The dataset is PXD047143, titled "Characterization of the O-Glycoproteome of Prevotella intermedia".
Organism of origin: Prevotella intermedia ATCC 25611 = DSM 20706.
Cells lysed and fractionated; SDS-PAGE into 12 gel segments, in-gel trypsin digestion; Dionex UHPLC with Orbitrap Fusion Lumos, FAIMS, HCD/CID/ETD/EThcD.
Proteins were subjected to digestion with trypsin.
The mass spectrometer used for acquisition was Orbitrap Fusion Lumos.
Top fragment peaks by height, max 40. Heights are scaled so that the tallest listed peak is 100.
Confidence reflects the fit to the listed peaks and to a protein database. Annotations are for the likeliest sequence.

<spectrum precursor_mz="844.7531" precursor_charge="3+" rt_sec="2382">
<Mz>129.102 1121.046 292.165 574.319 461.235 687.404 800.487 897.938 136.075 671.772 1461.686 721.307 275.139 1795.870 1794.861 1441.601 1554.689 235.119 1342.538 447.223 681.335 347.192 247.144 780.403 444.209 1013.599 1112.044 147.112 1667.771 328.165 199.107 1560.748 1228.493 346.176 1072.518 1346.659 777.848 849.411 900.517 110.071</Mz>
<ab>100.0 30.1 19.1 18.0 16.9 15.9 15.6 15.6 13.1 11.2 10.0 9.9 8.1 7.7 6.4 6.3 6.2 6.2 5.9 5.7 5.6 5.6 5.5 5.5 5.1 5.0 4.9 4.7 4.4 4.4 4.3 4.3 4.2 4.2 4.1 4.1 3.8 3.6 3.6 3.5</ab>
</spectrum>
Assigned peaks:
147.112	y1+
347.192	y3+
461.235	y4+
574.319	y5+
687.404	y6+
800.487	y7+
1346.659	y12+
1461.686	y13+
1560.748	y14+
849.411	y15++
1794.861	y16+
897.938	y16++
1072.518	y19++
1121.046	y20++
292.165	b2+
129.102	y1-H2O+
444.209	y4-NH3+
1112.044	y20-H2O++
275.139	b2-NH3+
199.107	int(PT)
235.119	int(PH)
328.165	int(PTF-H2O)
346.176	int(PTF)
447.223	int(PTFT)
681.335	int(PTFTPH)
110.071	H immonium
136.075	Y immonium
1795.870	y16+ 13C
Proposed sequence: YKPTFTPHVDC[Carbamidomethyl]GDN[Deamidated]VIIINAEK (weak, 50%)